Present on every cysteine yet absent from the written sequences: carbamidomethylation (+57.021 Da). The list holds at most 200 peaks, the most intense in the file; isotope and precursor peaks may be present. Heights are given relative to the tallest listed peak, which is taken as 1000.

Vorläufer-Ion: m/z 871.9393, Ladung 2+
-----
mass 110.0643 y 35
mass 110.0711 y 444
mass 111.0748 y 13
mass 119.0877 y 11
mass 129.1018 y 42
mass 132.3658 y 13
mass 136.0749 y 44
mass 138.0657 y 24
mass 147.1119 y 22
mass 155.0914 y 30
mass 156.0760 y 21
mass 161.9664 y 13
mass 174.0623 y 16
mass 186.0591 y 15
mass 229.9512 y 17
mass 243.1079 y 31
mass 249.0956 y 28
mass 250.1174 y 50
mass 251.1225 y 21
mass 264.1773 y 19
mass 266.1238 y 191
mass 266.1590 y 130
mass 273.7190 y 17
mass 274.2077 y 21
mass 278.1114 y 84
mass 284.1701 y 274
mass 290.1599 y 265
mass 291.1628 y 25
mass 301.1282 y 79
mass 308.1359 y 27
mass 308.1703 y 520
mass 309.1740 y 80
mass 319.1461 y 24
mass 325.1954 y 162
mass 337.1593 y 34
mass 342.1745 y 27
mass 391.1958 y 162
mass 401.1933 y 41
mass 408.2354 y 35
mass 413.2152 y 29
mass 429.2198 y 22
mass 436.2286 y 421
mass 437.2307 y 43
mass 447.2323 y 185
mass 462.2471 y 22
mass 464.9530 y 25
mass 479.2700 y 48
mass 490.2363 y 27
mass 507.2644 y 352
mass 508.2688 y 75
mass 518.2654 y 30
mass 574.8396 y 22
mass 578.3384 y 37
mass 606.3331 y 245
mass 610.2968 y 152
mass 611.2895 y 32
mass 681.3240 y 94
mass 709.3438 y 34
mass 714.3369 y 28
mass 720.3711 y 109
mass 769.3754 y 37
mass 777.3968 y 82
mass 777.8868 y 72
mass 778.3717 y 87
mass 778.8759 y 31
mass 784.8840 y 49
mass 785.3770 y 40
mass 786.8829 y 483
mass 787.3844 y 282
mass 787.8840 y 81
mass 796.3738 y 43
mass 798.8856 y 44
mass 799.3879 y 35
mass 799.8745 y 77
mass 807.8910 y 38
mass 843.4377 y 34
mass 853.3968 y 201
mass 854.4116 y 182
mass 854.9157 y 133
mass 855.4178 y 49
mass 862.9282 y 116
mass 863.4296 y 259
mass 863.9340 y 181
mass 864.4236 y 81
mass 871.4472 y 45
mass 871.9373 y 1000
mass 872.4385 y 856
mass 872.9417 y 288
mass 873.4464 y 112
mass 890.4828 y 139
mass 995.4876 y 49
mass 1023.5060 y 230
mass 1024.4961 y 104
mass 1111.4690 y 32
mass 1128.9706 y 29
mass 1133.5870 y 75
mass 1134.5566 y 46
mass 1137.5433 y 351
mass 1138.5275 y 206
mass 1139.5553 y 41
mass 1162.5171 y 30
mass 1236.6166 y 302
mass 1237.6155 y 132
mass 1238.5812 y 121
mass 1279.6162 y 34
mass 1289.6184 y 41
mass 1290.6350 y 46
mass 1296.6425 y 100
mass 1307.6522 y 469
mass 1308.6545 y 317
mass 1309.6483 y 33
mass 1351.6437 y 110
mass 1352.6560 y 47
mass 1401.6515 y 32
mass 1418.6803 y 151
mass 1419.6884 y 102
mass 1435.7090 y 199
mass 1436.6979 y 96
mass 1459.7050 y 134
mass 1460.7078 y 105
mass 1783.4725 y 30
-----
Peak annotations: {"147.1119": "y1 +K", "284.1701": "y2 +H", "447.2323": "y3 +Y", "610.2968": "y4 +Y", "796.3738": "y5 +W", "853.3968": "y6 +G", "1023.5060": "y8 +GL", "1137.5433": "y9 +N", "1236.6166": "y10 +V", "1307.6522": "y11 +A", "1435.7090": "y12 +Q", "786.8829": "y13^2 +H", "308.1703": "b3 +GLH", "436.2286": "b4 +Q", "507.2644": "b5 +A", "606.3331": "b6 +V", "720.3711": "b7 +N", "777.3968": "b8 +G", "890.4828": "b9 +L", "1133.5870": "b11 +GW", "1296.6425": "b12 +Y", "1459.7050": "b13 +Y", "798.8856": "b14^2 +H", "129.1018": "y1-H2O", "266.1590": "y2-H2O", "429.2198": "y3-H2O", "1418.6803": "y12-NH3", "778.3717": "y13-NH3^2", "290.1599": "b3-H2O", "490.2363": "b5-NH3", "1279.6162": "b12-NH3", "408.2354": "a4", "479.2700": "a5", "578.3384": "a6", "862.9282": "parent-H2O^2", "863.4296": "parent-NH3^2", "871.9373": "parent^2", "266.1238": "internal-HQ", "301.1282": "internal-YH", "337.1593": "internal-HQA", "342.1745": "internal-AVNG", "413.2152": "internal-QAVN", "110.0711": "immonium H", "136.0749": "immonium Y", "111.0748": "immonium H M+1", "291.1628": "b3-H2O M+1", "309.1740": "b3 M+1", "437.2307": "b4 M+1", "508.2688": "b5 M+1", "778.8759": "y13-NH3^2 M+1", "787.3844": "y13^2 M+1", "787.8840": "y13^2 M+2", "799.3879": "b14^2 M+1", "863.9340": "parent-NH3^2 M+1", "872.4385": "parent^2 M+1", "872.9417": "parent^2 M+2", "873.4464": "parent^2 M+3", "1237.6155": "y10 M+1", "1308.6545": "y11 M+1", "1309.6483": "y11 M+2", "1419.6884": "y12-NH3 M+1", "1460.7078": "b13 M+1"}
Leading candidate: GLHQAVNGLGWYYHK
Estimated probability: 0.99
Alternatives: nothing close
Formula: C82H115N23O20; Monoisotopic mass: 1741.8689 Da; Mass error: -2.8 ppm; Protein: Protein sel-1 homolog 3 (SEL1L3, Q68CR1); Residues: 761-775; Order taken from the database: G1-L2

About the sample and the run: This one is from Homo sapiens. Protein digestion was performed with trypsin. Fragmentation mode: HCD.